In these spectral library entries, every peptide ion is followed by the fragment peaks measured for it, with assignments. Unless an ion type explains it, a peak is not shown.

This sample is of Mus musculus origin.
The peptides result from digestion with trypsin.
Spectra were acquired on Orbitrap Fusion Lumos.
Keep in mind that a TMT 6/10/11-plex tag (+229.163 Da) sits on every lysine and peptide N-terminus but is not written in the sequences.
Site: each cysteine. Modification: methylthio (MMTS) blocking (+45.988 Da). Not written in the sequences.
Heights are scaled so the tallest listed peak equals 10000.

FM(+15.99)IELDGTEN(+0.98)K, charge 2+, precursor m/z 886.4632
{"mz": 120.08, "int": 116} "F immonium"
{"mz": 230.17, "int": 2607} "tag ion"
{"mz": 349.24, "int": 1603} "a1"
{"mz": 376.28, "int": 2131} "y1"
{"mz": 377.24, "int": 1163} "b1"
{"mz": 460.28, "int": 787} "b2-CH4SO"
{"mz": 491.30, "int": 532} "y2"
{"mz": 524.27, "int": 468} "b2"
{"mz": 573.36, "int": 385} "b3-CH4SO"
{"mz": 609.36, "int": 168} "a3"
{"mz": 620.35, "int": 322} "y3"
{"mz": 637.36, "int": 124} "b3"
{"mz": 702.40, "int": 971} "b4-CH4SO"
{"mz": 721.39, "int": 137} "y4"
{"mz": 766.40, "int": 336} "b4"
{"mz": 778.41, "int": 2316} "y5"
{"mz": 815.49, "int": 381} "b5-CH4SO"
{"mz": 854.46, "int": 10000} "precursor-CH4SO++"
{"mz": 877.46, "int": 224} "precursor-H2O++"
{"mz": 893.44, "int": 622} "y6"
{"mz": 930.51, "int": 1565} "b6-CH4SO"
{"mz": 994.51, "int": 444} "b6"
{"mz": 1006.52, "int": 636} "y7"
{"mz": 1088.58, "int": 187} "b8-CH4SO"
{"mz": 1117.56, "int": 117} "y8-H2O"
{"mz": 1135.57, "int": 579} "y8"
{"mz": 1217.62, "int": 203} "b9-CH4SO"
{"mz": 1248.65, "int": 409} "y9"
{"mz": 1331.69, "int": 639} "y10-CH4SO"
{"mz": 1332.65, "int": 834} "b10-CH4SO"
{"mz": 1396.65, "int": 250} "b10"
Confidence: 99%